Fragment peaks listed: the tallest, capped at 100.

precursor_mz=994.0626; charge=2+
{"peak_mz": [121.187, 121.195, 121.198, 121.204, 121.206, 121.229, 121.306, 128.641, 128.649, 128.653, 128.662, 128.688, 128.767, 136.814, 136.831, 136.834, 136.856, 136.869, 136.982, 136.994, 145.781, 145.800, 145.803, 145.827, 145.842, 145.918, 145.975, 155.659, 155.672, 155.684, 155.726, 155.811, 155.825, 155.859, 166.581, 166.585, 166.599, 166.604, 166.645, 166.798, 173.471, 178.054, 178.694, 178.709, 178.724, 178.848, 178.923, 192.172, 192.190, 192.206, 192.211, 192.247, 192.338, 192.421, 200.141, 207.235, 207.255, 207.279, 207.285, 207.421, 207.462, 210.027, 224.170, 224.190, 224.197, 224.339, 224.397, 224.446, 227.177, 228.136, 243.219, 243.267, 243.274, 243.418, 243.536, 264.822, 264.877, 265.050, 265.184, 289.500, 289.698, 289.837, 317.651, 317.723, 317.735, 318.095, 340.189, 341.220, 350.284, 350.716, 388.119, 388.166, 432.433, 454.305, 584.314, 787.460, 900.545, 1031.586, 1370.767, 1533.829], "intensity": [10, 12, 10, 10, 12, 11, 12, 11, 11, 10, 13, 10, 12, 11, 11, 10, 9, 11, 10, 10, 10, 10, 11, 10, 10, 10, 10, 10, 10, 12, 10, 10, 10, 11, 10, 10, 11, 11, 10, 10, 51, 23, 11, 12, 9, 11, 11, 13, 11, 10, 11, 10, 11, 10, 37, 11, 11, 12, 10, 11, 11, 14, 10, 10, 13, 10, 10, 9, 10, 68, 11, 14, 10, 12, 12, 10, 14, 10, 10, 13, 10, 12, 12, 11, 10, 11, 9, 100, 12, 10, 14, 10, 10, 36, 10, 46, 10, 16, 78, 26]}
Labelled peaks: 787.460 (y7), 900.545 (y8), 1031.586 (y9), 1370.767 (y12), 1533.829 (y13), 228.136 (b2), 341.220 (b3), 454.305 (b4), 200.141 (a2), 340.189 (internal-PEI), 584.314 (internal-PEIML)
Assignment: [Carbamidomethyl]-GIIIYPEIMLPLISTEK - 0.40

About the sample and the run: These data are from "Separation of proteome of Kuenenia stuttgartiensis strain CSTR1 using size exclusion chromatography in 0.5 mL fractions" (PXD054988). Derived from Candidatus Kuenenia stuttgartensis. Sample details: run type: fraction series; strain: CSTR1; material: cell extract; extract: size exclusion fraction F3 (0.5 mL); fraction: F3. Protein digestion was performed with trypsin. Precursors were fragmented using HCD; instrument: Orbitrap Fusion.